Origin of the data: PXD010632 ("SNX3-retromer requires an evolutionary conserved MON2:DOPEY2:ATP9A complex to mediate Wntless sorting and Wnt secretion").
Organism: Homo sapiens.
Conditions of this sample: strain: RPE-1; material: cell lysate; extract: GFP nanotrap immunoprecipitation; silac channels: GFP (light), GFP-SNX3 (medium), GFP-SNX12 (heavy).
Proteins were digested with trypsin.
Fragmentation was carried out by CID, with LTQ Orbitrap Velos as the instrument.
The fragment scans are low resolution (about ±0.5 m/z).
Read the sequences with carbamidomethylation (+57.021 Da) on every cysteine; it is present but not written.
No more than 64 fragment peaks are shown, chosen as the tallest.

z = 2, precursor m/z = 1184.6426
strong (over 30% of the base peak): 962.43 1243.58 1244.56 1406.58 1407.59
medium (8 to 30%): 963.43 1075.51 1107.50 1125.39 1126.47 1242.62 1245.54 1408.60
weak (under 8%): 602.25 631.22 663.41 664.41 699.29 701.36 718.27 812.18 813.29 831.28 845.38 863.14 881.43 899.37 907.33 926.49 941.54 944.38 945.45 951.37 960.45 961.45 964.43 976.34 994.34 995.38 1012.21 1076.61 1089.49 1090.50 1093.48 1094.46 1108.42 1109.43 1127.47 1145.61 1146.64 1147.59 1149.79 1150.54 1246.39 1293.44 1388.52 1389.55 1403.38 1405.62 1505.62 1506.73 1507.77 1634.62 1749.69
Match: LLSSAFDEVYPALPSDVQTAIK[+4.0251]
P(correct): 0.90
Molecular formula: C108H166[2H]4N24O35; Theoretical neutral mass: 2367.2512 Da; Intensity explained: 60%; Bonds covered: 5 of 21
Peak labels: 663.41 [y6], 845.38 [b8-H2O], 962.43 [y9], 963.43 [y9 isotope], 1075.51 [y10], 1076.61 [y10 isotope], 1107.50 [b10-H2O], 1125.39 [b10], 1126.47 [b10 isotope], 1146.64 [y11], 1147.59 [y11 isotope], 1243.58 [y12], 1244.56 [y12 isotope], 1293.44 [b12], 1406.58 [y13 or b13]